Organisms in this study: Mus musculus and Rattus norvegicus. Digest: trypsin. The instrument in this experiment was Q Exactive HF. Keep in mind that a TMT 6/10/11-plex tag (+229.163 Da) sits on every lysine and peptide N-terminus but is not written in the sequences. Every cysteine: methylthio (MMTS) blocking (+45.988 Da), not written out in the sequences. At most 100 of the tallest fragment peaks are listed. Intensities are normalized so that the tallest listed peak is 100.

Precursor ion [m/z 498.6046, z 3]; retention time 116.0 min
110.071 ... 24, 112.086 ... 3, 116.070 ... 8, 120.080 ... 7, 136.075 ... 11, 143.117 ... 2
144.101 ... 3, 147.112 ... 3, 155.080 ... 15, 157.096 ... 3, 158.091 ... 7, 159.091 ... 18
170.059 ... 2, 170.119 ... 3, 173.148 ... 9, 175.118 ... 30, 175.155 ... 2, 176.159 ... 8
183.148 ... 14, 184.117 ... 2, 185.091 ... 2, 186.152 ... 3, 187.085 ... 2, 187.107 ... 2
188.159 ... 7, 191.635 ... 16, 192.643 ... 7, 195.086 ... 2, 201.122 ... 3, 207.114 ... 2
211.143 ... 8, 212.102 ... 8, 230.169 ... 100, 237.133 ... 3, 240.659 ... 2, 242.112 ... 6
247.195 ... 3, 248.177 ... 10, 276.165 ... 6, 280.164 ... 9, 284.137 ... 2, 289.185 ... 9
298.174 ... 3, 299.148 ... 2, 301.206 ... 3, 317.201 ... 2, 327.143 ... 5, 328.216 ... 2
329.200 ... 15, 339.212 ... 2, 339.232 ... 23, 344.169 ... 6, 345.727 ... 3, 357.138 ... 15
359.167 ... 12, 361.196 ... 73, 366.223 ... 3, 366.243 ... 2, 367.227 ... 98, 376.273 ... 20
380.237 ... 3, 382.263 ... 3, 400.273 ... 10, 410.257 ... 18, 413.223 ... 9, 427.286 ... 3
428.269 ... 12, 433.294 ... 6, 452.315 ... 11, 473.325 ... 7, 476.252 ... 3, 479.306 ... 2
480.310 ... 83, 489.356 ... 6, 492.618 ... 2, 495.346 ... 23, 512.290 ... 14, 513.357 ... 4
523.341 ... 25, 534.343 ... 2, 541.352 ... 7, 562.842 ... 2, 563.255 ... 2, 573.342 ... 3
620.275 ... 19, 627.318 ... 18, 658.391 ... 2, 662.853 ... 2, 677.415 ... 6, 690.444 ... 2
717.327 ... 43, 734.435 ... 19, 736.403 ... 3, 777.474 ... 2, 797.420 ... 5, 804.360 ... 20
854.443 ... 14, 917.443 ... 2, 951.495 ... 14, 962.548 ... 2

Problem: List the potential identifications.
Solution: HIPLSPGSDWR
Confidence in the match: 99%

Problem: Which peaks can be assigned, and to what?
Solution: y_1 = 175.118; y_2 = 361.196; y_4 = 563.255; y_5 = 620.275; y_6 = 717.327; y_6^2+ = 359.167; y_7 = 804.360; y_8 = 917.443; b_1 = 367.227; b_1^2+ = 184.117; b_2 = 480.310; b_2^2+ = 240.659; b_3^2+ = 289.185; b_4 = 690.444; b_4^2+ = 345.727; b_5 = 777.474; y_1-NH3 = 158.091; y_2-NH3 = 344.169; b_5-H2O^2+ = 380.237; a_1 = 339.232; a_2 = 452.315; int PG = 155.080; int SP-CO = 157.096; int IP-CO = 183.148; int SP = 185.091; int LS = 201.122; int IP = 211.143; int SPG = 242.112; int PLS-H2O = 280.164; int PLS = 298.174; int PGSD = 357.138; immonium H = 110.071; immonium R-NH3 = 112.086; immonium W = 159.091; whole tag = 230.169

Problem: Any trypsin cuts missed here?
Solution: No missed cleavages.